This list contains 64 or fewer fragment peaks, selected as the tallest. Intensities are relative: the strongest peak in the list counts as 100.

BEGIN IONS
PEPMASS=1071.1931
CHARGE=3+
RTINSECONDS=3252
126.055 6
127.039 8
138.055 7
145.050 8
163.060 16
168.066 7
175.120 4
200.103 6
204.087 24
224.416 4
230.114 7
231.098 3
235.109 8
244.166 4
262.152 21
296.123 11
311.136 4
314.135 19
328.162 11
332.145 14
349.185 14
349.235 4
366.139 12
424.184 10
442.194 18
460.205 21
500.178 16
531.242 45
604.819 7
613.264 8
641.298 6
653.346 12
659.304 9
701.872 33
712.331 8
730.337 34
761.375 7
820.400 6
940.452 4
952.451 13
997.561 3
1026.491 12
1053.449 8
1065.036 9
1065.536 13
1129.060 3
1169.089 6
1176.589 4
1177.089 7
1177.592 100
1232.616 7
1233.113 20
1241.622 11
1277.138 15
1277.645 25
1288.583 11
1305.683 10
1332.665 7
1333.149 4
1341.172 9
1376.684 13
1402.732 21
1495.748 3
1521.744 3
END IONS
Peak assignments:
* 200.103 = internal QA
* 230.114 = internal TQ
* 231.098 = b(2)
* 244.166 = y(2)
* 314.135 = b(3)-H2O
* 328.162 = internal QAQ
* 332.145 = b(3)
* 442.194 = b(4)-H2O
* 460.205 = b(4)
* 531.242 = b(5)
* 604.819 = y(11)++
* 653.346 = y(12)++
* 659.304 = b(6)
* 701.872 = y(13)++
* 712.331 = b(7)-H2O
* 730.337 = b(7)
* 1065.036 = y(21)++
* 1065.536 = y(21)++ M+1
* 1129.060 = y(22)++
* 1169.089 = y(23)-NH3++
* 1177.592 = y(23)++
* 1232.616 = y(24)-H2O++
* 1233.113 = y(24)-NH3++
* 1241.622 = y(24)++
* 1277.138 = y(25)++
* 1277.645 = y(25)++ M+1
* 1305.683 = y(12)
* 1332.665 = y(26)-NH3++
* 1341.172 = y(26)++
* 1376.684 = y(27)++
* 1402.732 = y(13)
Match: (ac)-STTQAQAQPQPANAASTNPPPPETSNPNKPK, probability 90%
Mods: acetylation on the N-terminus; Molecular formula: C135H215N41O50; Monoisotopic mass: 3210.5541 Da; Precursor error: +1.0 ppm; Share of listed intensity explained: 65%; Backbone bonds with an ion: 13 of 30; Protein: Bromodomain-containing protein 4 (BRD4, O60885); Protein's organism: Homo sapiens; Order not fixed by the main ion series: S1-T2, P11-N18, P21-K29, P30-K31

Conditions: Derived from Homo sapiens. The sample: material: cells; strain: 143B.TK- and its rho0 derivative (mixed); method: SILAC labelling, Q Exactive; silac mix: rho0 cells versus parental 143B.TK- cells. MS/MS fragmentation: HCD.